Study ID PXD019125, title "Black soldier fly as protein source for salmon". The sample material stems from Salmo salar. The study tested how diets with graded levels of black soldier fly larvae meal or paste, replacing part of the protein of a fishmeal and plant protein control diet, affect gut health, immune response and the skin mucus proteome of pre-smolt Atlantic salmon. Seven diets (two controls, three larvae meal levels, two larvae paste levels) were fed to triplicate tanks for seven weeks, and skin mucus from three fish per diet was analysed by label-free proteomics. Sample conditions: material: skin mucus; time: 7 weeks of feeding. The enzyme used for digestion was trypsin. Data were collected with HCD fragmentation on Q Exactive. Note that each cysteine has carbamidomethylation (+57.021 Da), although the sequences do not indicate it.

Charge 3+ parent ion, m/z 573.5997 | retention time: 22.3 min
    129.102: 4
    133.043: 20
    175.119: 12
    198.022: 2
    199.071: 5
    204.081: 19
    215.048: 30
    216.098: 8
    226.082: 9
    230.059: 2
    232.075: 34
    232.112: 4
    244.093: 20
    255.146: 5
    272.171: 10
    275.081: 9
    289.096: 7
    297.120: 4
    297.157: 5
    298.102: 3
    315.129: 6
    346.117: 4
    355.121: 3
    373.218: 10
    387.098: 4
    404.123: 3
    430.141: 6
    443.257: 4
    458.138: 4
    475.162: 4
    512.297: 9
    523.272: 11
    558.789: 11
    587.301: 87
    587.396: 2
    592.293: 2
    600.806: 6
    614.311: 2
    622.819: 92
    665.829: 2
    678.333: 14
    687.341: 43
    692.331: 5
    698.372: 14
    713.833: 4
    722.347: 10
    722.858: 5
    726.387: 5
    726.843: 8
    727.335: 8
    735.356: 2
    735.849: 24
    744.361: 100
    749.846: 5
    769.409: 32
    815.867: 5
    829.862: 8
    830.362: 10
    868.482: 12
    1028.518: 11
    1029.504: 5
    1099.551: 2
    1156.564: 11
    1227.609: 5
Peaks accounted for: 744.361 [y13²⁺]; 622.819 [y11²⁺]; 587.301 [y10²⁺]; 687.341 [y12²⁺]; 232.075 [b2]; 769.409 [y6-NH3]; 735.849 [y13-NH3²⁺]; 244.093 [internal-NE]; 133.043 [C(cam) immonium]; 204.081 [a2]; 698.372 [y5-NH3]; 678.333 [y12-H2O²⁺]; 868.482 [y7-NH3]; 175.119 [y1]; 523.272 [y8²⁺]; 558.789 [y9²⁺]; 1156.564 [y10-NH3]; 272.171 [y2]; 373.218 [y3]; 226.082 [internal-NE-H2O]; 512.297 [y4-NH3]; 275.081 [internal-CN]; 216.098 [internal-NE-CO]; 289.096 [internal-GAC]; 315.129 [internal-NEA]; 815.867 [y14-NH3²⁺]; 1227.609 [y11-NH3]; 255.146 [y2-NH3]; 346.117 [b3]; 475.162 [b4]; 297.120 [internal-NEA-H2O]; 443.257 [y7²⁺]; 458.138 [b4-NH3]; 404.123 [internal-CNE]; 614.311 [y11-NH3²⁺]; 1099.551 [y9-NH3]; 735.356 [y13-H2O²⁺]
Top candidate: ACNEAGACVAWRTPR, probability 0.99
Modifications: only the fixed ones | Elemental formula: C70H111N25O22S2 | Explained intensity: 80% | Cleavages seen: 10 of 14 | Measured neutral mass: 1717.777 Da | Residues the ladder does not order: A1-C2, V9-R12